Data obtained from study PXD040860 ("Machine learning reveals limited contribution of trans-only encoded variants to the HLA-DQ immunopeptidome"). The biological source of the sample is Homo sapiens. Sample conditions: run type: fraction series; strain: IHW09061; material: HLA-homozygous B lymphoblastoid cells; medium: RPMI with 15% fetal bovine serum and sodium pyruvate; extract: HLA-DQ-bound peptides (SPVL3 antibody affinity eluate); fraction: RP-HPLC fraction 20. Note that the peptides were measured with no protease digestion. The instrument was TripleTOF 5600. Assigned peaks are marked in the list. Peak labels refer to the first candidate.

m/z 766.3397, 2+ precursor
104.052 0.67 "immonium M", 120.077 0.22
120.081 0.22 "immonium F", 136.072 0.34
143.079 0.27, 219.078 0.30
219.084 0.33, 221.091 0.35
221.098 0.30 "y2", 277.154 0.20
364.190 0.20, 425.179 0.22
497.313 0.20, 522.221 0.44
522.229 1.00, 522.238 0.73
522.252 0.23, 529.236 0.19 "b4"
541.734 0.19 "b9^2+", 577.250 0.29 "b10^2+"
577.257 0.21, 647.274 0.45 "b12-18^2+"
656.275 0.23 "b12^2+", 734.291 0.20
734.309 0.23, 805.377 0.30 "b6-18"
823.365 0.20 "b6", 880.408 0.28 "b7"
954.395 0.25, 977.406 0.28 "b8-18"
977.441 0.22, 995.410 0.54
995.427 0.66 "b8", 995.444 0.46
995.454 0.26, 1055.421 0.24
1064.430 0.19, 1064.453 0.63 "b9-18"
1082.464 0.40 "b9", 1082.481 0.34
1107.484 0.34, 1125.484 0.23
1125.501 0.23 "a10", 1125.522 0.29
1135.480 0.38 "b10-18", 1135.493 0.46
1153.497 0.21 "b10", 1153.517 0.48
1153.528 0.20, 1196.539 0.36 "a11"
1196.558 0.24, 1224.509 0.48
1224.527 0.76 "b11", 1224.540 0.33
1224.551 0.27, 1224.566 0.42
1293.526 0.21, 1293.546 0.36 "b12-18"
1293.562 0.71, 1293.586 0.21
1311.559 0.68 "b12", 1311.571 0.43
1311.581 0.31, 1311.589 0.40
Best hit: ENERFFGDSAASMA
Confidence in the match: secure
Runners-up: nothing close
Modified residues: none | Calculated monoisotopic mass: 1530.6409 Da | Mass error: +15.6 ppm | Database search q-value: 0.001 | Protein: Hypoxia up-regulated protein 1 (HYOU1, Q9Y4L1) | Protein positions: 76-89 | Precursor neutral mass: 1530.665 Da | Residues whose order the peaks leave open: E1-R4, M13-A14